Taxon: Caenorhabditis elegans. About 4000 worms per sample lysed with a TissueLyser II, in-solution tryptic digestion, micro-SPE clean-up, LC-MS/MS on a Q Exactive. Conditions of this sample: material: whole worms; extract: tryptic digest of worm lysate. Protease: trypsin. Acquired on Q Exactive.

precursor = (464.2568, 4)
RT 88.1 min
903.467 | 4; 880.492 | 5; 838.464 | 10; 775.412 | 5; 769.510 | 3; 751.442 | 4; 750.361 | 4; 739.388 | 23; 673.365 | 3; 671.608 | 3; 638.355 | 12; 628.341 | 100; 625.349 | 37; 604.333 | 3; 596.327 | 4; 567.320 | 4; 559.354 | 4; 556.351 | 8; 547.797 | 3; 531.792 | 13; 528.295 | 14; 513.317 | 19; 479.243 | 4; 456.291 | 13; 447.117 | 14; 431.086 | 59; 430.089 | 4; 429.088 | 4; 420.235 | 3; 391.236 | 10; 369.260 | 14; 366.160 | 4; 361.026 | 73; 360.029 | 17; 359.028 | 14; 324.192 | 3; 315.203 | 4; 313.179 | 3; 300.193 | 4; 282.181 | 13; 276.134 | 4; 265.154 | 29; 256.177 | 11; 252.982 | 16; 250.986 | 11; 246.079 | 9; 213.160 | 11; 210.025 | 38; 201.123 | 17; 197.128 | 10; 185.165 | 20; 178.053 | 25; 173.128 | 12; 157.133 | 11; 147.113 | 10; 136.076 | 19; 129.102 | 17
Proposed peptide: RVLSGDFQIVNPHMLK [0.99]
Mass error: -0.0 ppm; Cleavages seen: 13 of 15; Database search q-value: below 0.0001; Protein: Ribonucleoside-diphosphate reductase large subunit (rnr-1, Q03604); Location: 634-649; Species: Caenorhabditis elegans; Neutral mass: 1852.998 Da; Stretches of unproven order: R1-V2, M14-L15
Fragment matches:
m/z 147.113: y1+
m/z 391.236: y3+
m/z 528.295: y4+
m/z 625.349: y5+
m/z 313.179: y5++
m/z 739.388: y6+
m/z 838.464: y7+
m/z 256.177: b2+
m/z 369.260: b3+
m/z 456.291: b4+
m/z 513.317: b5+
m/z 628.341: b6+
m/z 775.412: b7+
m/z 903.467: b8+
m/z 129.102: y1-H2O+
m/z 531.792: y9-NH3++
m/z 282.181: int(VLS-H2O)
m/z 300.193: int(VLS)
m/z 366.160: int(PHM)
m/z 479.243: int(PHML)